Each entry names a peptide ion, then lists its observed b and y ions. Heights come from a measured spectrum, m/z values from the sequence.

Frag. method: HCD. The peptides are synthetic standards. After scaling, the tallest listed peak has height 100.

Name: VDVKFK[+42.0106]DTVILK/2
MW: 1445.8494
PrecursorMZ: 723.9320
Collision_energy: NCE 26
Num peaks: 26
147.113 8 y(1)
215.103 4 b(2)
260.197 15 y(2)
314.171 3 b(3)
373.281 6 y(3)
442.266 3 b(4)
472.349 1 y(4)
488.261 2 b(8)^2
537.795 4 b(9)^2
567.350 23 y(9)^2
573.397 9 y(5)
589.334 5 b(5)
594.337 3 b(10)^2
616.884 100 y(10)^2
650.879 1 b(11)^2
674.398 9 y(11)^2
688.424 5 y(6)
759.440 3 b(6)
858.529 10 y(7)
874.467 6 b(7)
975.515 3 b(8)
1005.598 25 y(8)
1074.583 9 b(9)
1133.693 6 y(9)
1187.667 10 b(10)
1300.751 4 b(11)

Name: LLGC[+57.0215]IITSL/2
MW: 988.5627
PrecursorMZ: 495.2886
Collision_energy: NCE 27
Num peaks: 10
132.102 41 y(1)
219.134 59 y(2)
227.175 21 b(2)
320.182 20 y(3)
444.228 18 b(4)
557.312 24 b(5)
670.396 14 b(6)
763.402 38 y(7)
771.443 10 b(7)
876.486 100 y(8)

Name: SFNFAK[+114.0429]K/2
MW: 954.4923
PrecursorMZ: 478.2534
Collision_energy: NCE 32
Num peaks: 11
147.113 9 y(1)
235.108 39 b(2)
304.182 4 y(4)^2
349.151 9 b(3)
389.251 40 y(2)
434.737 2 y(6)^2
460.288 52 y(3)
496.219 3 b(4)
607.356 58 y(4)
721.399 100 y(5)
868.468 2 y(6)

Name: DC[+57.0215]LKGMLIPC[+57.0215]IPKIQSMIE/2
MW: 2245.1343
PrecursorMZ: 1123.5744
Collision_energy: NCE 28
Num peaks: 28
261.145 2 y(2)
276.065 11 b(2)
389.149 10 b(3)
479.217 1 y(4)
517.244 4 b(4)
574.265 5 b(5)
607.276 4 y(5)
705.306 14 b(6)
720.360 2 y(6)
818.390 28 b(7)
820.440 4 b(14)^2
848.455 2 y(7)
884.470 7 b(15)^2
927.986 3 b(16)^2
929.504 7 y(16)^2
931.474 100 b(8)
945.507 32 y(8)
986.046 3 y(17)^2
993.506 15 b(17)^2
1028.527 2 b(9)
1050.048 20 b(18)^2
1058.591 4 y(9)
1066.061 15 y(18)^2
1188.557 4 b(10)
1218.622 2 y(10)
1301.641 12 b(11)
1315.675 61 y(11)
1428.759 4 y(12)

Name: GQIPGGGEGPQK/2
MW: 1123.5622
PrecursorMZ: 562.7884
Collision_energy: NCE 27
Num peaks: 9
186.087 64 b(2)
299.171 15 b(3)
413.706 47 y(9)^2
429.246 3 y(4)
470.248 11 y(10)^2
672.331 2 y(7)
729.353 5 y(8)
826.405 100 y(9)
939.489 5 y(10)

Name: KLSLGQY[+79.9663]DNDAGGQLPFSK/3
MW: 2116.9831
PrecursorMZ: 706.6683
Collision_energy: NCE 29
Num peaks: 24
147.113 9 y(1)
234.145 13 y(2)
242.186 8 b(2)
329.218 8 b(3)
381.213 8 y(3)
435.710 2 b(7)^2
442.302 15 b(4)
478.266 86 y(4)
550.245 4 b(9)^2
591.350 25 y(5)
607.758 47 b(10)^2
627.382 20 b(6)
671.787 5 b(12)^2
719.409 8 y(6)
776.430 24 y(7)
820.869 3 b(15)^2
833.452 100 y(8)
870.412 8 b(7)
904.489 28 y(9)
985.439 10 b(8)
1019.516 9 y(10)
1099.482 5 b(9)
1214.509 14 b(10)
1285.546 4 b(11)

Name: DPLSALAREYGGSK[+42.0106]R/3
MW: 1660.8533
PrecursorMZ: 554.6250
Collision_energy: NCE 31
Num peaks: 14
175.119 1 y(1)
213.087 8 b(2)
326.171 5 b(3)
413.203 2 b(4)
497.757 2 y(8)^2
533.275 9 y(9)^2
546.299 3 y(5)
589.817 16 y(10)^2
625.336 32 y(11)^2
668.852 100 y(12)^2
709.363 2 y(6)
725.394 38 y(13)^2
773.920 1 y(14)^2
838.405 2 y(7)

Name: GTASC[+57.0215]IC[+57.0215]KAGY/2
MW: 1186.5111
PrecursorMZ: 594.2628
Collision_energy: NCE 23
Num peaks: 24
159.076 17 b(2)
182.081 66 y(1)
230.114 6 b(3)
239.103 68 y(2)
310.140 18 y(3)
317.146 22 b(4)
436.194 21 y(7)^2
438.235 35 y(4)
475.215 18 b(9)^2
477.176 11 b(5)
479.710 29 y(8)^2
503.726 17 b(10)^2
515.228 60 y(9)^2
565.752 8 y(10)^2
590.260 25 b(6)
598.265 100 y(5)
711.349 64 y(6)
750.291 13 b(7)
871.380 69 y(7)
878.386 21 b(8)
949.423 71 b(9)
958.412 75 y(8)
1006.444 48 b(10)
1029.449 25 y(9)

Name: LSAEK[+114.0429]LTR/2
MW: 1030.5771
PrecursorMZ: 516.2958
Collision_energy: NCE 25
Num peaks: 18
175.119 17 y(1)
201.123 42 b(2)
272.160 4 b(3)
276.167 33 y(2)
316.198 2 y(4)^2
378.716 1 b(6)^2
380.719 8 y(5)^2
389.251 25 y(3)
401.203 9 b(4)
416.238 92 y(6)^2
459.754 94 y(7)^2
631.389 37 y(4)
643.341 16 b(5)
756.425 21 b(6)
760.431 46 y(5)
831.468 100 y(6)
857.473 13 b(7)
918.500 71 y(7)